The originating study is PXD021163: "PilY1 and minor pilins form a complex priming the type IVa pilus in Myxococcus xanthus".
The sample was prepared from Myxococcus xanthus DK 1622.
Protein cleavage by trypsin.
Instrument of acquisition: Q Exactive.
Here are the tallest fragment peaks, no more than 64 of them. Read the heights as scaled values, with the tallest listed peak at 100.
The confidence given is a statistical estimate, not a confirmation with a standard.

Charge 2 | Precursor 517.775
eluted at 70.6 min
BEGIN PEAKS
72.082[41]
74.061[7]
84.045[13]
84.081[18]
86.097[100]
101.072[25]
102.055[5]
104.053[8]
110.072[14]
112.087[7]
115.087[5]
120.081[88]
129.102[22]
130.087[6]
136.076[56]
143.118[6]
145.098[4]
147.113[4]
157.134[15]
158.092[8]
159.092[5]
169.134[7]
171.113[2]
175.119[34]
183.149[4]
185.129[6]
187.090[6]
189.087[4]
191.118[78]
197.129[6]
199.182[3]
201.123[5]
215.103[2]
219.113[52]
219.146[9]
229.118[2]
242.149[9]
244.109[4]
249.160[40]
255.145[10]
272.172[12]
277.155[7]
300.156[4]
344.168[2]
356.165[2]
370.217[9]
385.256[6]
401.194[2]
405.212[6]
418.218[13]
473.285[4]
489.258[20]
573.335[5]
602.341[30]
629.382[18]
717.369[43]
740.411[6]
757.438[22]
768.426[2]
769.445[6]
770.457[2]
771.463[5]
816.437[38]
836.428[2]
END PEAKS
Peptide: AFVDLAGWR
Confidence in the match: secure, 99%
Theoretical neutral mass: 1033.5345 Da; Matched intensity: 60%; Bonds covered: 6 of 8; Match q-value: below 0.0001; Species: Myxococcus xanthus; Residues whose order the peaks leave open: A1-F2, G7-W8
Peak labels:
86.097,Imm-L/I
120.081,Imm-F
191.118,a2
219.113,b2
717.369,y6
72.082,Imm-V
816.437,y7
175.119,y1
602.341,y5
489.258,y4
157.134,LA-CO internal
418.218,y3
242.149,LAG internal
158.092,y1-NH3
112.087,Imm-R-NH3
185.129,LA internal
159.092,Imm-W
201.123,DL-CO internal
244.109,GW internal
300.156,DLA internal
215.103,VD internal
344.168,y2-NH3
229.118,DL internal
401.194,y3-NH3
Likely interfering peptide: YLQLMLPR, charge 2, m/z 517.30; its peaks: y2 272.172, b2 277.155, y3 385.256, b3 405.212, y5 629.382, y6 757.438